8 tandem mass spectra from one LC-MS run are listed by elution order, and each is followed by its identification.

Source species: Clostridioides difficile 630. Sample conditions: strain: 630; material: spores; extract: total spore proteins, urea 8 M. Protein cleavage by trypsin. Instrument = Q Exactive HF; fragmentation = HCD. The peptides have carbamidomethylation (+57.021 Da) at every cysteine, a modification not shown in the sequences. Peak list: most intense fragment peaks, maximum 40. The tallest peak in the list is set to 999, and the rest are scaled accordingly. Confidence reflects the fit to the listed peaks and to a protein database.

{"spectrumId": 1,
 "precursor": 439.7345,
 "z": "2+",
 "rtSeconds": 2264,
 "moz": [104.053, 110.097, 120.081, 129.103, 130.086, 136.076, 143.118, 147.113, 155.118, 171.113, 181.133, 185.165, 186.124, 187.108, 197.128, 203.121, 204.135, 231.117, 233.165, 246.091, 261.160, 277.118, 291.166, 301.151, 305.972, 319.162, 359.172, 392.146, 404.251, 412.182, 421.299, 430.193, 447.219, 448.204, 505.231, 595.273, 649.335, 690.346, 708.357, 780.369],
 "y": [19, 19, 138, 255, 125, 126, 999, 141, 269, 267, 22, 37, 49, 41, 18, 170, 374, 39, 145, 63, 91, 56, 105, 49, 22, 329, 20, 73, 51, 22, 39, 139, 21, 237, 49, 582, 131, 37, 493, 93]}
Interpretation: AVIFEN(+0.98)GK
ID confidence: high
Next best: none found
Modifications: deamidation on N6
Formula: C40H63N9O13
Calculated mass: 877.4545 Da
Intensity explained: 78%
Backbone bonds with an ion: 6 of 7
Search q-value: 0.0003
Peak assignments: imm(F) 120.08, y1-H2O 129.10, y1-NH3 130.09, a2 143.12, y1 147.11, b2 171.11, y2-H2O 186.12, y2-NH3 187.11, y2 204.14, int(IF-CO) 233.17, int(IF) 261.16, int(FE) 277.12, y3-H2O 301.15, y3 319.16, int(FEN(+0.98)) 392.15, y4-H2O 430.19, y4 448.20, int(IFEN(+0.98)) 505.23, y5 595.27, y6-H2O 690.35, y6 708.36

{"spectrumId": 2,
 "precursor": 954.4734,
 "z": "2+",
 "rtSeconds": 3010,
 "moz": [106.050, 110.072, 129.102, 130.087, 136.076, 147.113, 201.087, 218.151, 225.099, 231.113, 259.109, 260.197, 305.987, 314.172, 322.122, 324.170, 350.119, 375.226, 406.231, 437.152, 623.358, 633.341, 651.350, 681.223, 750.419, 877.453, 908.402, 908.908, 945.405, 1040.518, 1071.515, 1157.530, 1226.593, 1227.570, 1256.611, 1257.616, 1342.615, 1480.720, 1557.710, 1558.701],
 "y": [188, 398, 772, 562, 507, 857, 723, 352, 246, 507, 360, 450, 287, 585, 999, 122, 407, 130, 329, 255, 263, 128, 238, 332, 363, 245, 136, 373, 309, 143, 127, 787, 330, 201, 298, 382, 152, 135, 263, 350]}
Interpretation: AEILSHVSSTTNYEDLK with an M+1 precursor
ID confidence: high
Next best: none found
Modifications: none
Formula: C82H131N21O31
Calculated mass: 1905.9320 Da
Intensity explained: 54%
Backbone bonds with an ion: 8 of 16
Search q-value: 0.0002
Peak assignments: imm(H) 110.07, y1-H2O 129.10, y1-NH3 130.09, imm(Y) 136.08, y1 147.11, b2 201.09, int(SH) 225.10, y2 260.20, b3 314.17, int(SHV) 324.17, y3 375.23, a6 623.36, b6-H2O 633.34, b6 651.35, b7 750.42, y10 1157.53, y11 1256.61, y11 isotope 1257.62, y13 1480.72

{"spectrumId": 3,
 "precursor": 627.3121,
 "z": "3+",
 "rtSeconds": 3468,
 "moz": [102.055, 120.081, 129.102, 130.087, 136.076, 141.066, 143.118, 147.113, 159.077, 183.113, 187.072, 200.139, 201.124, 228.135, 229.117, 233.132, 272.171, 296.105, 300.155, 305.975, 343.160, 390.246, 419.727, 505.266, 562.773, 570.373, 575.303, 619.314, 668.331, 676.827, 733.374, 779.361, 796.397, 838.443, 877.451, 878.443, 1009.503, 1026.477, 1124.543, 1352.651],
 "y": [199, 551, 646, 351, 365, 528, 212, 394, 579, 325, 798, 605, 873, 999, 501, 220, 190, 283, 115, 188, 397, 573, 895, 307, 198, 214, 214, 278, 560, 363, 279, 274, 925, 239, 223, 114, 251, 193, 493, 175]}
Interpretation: GELNIDIN(+0.98)NVQYDSRK with an M+1 precursor
ID confidence: fairly high
Next best: none found
Modifications: deamidation on N8
Formula: C79H127N23O30
Calculated mass: 1877.9119 Da
Intensity explained: 74%
Backbone bonds with an ion: 12 of 15
Peak assignments: imm(E) 102.06, y1-H2O 129.10, y1-NH3 130.09, imm(Y) 136.08, y1 147.11, a2 159.08, b2 187.07, int(LN-CO) 200.14, int(ID-CO) 201.12, int(LN) 228.14, int(ID) 229.12, b3 300.16, int(NID) 343.16, y3 390.25, y4 505.27, y9++ 562.77, y10++ 619.31, y5 668.33, y11++ 676.83, y12++ 733.37, y6-NH3 779.36, y6 796.40, y7-H2O 877.45, y7-NH3 878.44, y8 1009.50, y9 1124.54, y11 1352.65

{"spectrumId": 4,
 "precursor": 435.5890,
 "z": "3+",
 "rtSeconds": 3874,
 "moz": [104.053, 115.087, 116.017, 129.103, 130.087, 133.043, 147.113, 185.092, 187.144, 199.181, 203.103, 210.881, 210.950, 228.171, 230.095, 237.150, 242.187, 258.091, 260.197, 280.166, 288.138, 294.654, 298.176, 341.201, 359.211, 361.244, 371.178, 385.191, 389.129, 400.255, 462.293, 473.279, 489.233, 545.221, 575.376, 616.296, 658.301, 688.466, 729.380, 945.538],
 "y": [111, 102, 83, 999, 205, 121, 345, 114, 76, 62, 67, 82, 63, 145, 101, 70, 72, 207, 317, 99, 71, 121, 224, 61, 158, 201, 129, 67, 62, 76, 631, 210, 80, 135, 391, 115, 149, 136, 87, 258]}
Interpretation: VKMPCLITTLK with an M+1 precursor
ID confidence: high
Next best: none found
Modifications: only the fixed ones
Formula: C58H106N14O15S2
Calculated mass: 1302.7404 Da
Intensity explained: 77%
Backbone bonds with an ion: 8 of 10
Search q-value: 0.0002
Peak assignments: imm(M) 104.05, y1-H2O 129.10, y1-NH3 130.09, imm(C(cam)) 133.04, y1 147.11, int(TT-H2O) 185.09, int(TT) 203.10, b2 228.17, int(PC-CO) 230.10, y2-H2O 242.19, int(PC) 258.09, y2 260.20, b3-H2O 341.20, b3 359.21, y3 361.24, int(PCL) 371.18, int(MPC) 389.13, y4 462.29, y8++ 473.28, y5 575.38, b5 616.30, y6 688.47, b6 729.38, y8 945.54

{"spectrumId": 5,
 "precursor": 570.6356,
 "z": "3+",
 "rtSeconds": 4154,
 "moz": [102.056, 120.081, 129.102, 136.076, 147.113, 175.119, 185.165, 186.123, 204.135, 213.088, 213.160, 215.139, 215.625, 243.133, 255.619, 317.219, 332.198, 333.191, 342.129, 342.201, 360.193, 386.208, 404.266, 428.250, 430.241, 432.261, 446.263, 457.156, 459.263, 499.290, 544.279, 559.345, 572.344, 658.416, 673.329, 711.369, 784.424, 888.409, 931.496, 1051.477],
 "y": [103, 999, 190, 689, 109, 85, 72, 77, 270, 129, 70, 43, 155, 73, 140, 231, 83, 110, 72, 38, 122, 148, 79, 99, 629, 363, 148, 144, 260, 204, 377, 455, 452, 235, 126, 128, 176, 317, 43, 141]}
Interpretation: KGFVPEDDYVIEIGK with an M+1 precursor
ID confidence: fairly high
Next best: none found
Modifications: none
Formula: C79H121N17O25
Calculated mass: 1707.8720 Da
Intensity explained: 61%
Backbone bonds with an ion: 10 of 14
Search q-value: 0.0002
Peak assignments: imm(E) 102.06, imm(F) 120.08, y1-H2O 129.10, imm(Y) 136.08, y1 147.11, int(VI-CO) 185.17, b2 186.12, y2 204.14, int(VI) 213.16, int(IE-CO) 215.14, int(IE) 243.13, y3 317.22, b3 333.19, int(PED) 342.13, int(VIE) 342.20, a4 404.27, y4-H2O 428.25, b4 432.26, y4 446.26, int(PEDD) 457.16, y5 559.35, y6 658.42, b8 888.41, b9 1051.48

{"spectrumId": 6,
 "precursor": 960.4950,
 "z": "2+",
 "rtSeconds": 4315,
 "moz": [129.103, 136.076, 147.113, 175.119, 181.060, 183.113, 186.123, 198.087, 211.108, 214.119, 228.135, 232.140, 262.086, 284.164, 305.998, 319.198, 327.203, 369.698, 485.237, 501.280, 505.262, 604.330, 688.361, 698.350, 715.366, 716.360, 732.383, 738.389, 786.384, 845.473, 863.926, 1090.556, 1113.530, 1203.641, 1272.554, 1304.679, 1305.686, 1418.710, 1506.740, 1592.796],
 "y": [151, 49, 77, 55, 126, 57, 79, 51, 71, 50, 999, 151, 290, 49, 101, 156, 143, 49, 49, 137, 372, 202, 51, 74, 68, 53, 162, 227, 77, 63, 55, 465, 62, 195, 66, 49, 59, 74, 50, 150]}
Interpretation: INVSSNTIMNLQVGEATK with an M+1 precursor
ID confidence: high
Next best: none found
Modifications: none
Formula: C80H139N23O29S
Calculated mass: 1917.9830 Da
Intensity explained: 68%
Backbone bonds with an ion: 11 of 17
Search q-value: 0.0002
Peak assignments: y1-H2O 129.10, y1 147.11, int(NV-CO) 186.12, b2-NH3 211.11, int(NV) 214.12, b2 228.14, y3 319.20, b3 327.20, y5 505.26, y6 604.33, a7 688.36, b7-H2O 698.35, y7-NH3 715.37, b7 716.36, y7 732.38, y8 845.47, y10 1090.56, y11 1203.64, y12 1304.68, y12 isotope 1305.69, y15 1592.80

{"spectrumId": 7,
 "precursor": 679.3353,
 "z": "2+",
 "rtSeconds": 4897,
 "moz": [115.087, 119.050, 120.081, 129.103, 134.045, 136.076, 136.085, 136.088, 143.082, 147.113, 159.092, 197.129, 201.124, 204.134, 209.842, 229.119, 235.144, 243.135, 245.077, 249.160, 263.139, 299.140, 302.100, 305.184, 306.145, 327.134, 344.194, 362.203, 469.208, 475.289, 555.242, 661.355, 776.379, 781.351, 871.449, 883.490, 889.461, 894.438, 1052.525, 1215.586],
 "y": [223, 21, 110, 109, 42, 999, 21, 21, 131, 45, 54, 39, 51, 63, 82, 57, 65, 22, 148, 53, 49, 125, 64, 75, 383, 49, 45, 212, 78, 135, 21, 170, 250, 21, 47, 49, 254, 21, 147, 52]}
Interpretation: (+43.01)-VYYLDGEIGTGK
ID confidence: fairly high
Next best: none found
Modifications: carbamylation on the N-terminus
Formula: C61H92N14O21
Calculated mass: 1356.6561 Da
Intensity explained: 83%
Backbone bonds with an ion: 10 of 11
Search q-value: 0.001
Peak assignments: a1 115.09, y1-H2O 129.10, imm(Y) 136.08, b1 143.08, y1 147.11, int(LD-CO) 201.12, y2 204.13, int(LD) 229.12, int(EI) 243.14, int(YY-CO) 299.14, int(DGE) 302.10, y3 305.18, b2 306.15, int(YY) 327.13, y4-H2O 344.19, y4 362.20, b3 469.21, y5 475.29, int(YYLD) 555.24, y7 661.36, y8 776.38, y9-H2O 871.45, y9 889.46, y10 1052.53, y11 1215.59

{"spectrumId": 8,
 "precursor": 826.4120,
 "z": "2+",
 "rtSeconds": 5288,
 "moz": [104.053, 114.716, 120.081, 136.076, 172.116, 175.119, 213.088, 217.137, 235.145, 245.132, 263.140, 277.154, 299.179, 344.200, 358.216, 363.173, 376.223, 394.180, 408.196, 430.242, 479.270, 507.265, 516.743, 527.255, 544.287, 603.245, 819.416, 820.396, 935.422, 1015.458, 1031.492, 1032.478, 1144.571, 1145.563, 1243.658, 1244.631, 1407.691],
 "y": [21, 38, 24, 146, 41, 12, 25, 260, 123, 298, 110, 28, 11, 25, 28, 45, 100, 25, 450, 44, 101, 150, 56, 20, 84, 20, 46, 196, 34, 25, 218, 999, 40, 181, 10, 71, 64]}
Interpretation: MIYVIPDFQ(+0.98)NPTGR
ID confidence: fairly high
Next best: none found
Modifications: deamidation on Q9
Formula: C75H114N18O22S
Calculated mass: 1650.8076 Da
Intensity explained: 87%
Backbone bonds with an ion: 9 of 13
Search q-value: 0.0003
Peak assignments: imm(M) 104.05, imm(F) 120.08, imm(Y) 136.08, y1 175.12, int(PD) 213.09, a2 217.14, int(YV-CO) 235.15, b2 245.13, int(YV) 263.14, int(IY) 277.15, int(IYV) 376.22, b3 408.20, y4 430.24, a4 479.27, b4 507.27, y9++ 516.74, y5-NH3 527.26, y5 544.29, int(PDFQ(+0.98)N) 603.25, y7 820.40, y8 935.42, y9-NH3 1015.46, y9 1032.48, y10 1145.56, y11 1244.63, y12 1407.69